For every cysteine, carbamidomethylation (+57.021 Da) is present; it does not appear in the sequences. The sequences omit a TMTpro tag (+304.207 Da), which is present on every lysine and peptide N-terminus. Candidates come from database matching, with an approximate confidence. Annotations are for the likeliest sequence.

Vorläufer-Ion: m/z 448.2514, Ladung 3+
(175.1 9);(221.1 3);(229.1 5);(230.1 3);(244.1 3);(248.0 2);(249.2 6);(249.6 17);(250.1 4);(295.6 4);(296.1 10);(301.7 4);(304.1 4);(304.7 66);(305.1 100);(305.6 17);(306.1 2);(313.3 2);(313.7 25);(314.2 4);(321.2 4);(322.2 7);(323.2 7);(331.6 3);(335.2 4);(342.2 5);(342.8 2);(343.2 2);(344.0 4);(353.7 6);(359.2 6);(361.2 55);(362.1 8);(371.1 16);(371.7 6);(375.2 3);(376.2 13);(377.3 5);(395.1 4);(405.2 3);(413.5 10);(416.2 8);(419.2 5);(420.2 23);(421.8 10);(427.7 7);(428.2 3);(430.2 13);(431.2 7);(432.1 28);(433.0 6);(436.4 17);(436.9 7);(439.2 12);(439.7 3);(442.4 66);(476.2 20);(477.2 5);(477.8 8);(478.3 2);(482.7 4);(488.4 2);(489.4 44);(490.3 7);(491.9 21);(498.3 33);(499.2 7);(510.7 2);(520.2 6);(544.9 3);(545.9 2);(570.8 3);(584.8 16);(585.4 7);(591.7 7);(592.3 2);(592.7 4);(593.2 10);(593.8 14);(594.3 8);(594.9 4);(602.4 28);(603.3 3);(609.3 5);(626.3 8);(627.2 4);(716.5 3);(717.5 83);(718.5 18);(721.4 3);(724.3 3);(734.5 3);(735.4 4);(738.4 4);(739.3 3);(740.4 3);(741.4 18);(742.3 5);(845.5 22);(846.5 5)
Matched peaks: 175.1 (y1) | 304.1 (y2) | 361.2 (y3) | 498.3 (y4) | 249.6 (y4^2) | 626.3 (y5) | 313.7 (y5^2) | 741.4 (y6) | 371.1 (y6^2) | 376.2 (b1) | 489.4 (b2) | 602.4 (b3) | 717.5 (b4) | 845.5 (b5) | 491.9 (b6^2) | 584.8 (b8^2) | 304.7 (y5-H2O^2) | 442.4 (precursor-H2O^3) | 362.1 (y3 13C) | 377.3 (b1 13C) | 490.3 (b2 13C) | 499.2 (y4 13C) | 603.3 (b3 13C) | 627.2 (y5 13C) | 718.5 (b4 13C) | 742.3 (y6 13C) | 846.5 (b5 13C)
Sequence: ALLDQHGER
Posterior probability: 99%
PTMs: only the fixed ones
Molecular formula: C51[13C]7H96N16[15N]2O18
Mass error: -0.1 ppm
Matched intensity: 53%
Backbone bonds with an ion: 8 of 8
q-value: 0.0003
Order not fixed by the main ion series: none

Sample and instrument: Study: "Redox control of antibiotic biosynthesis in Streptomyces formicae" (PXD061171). Source organism: Streptomyces formicae. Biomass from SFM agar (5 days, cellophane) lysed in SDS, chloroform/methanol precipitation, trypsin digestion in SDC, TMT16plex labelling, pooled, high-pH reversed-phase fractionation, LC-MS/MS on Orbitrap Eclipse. Protease for the digest: trypsin. MS/MS on Orbitrap Eclipse, fragmentation by CID. Expect fragment mass errors of up to 0.5 m/z.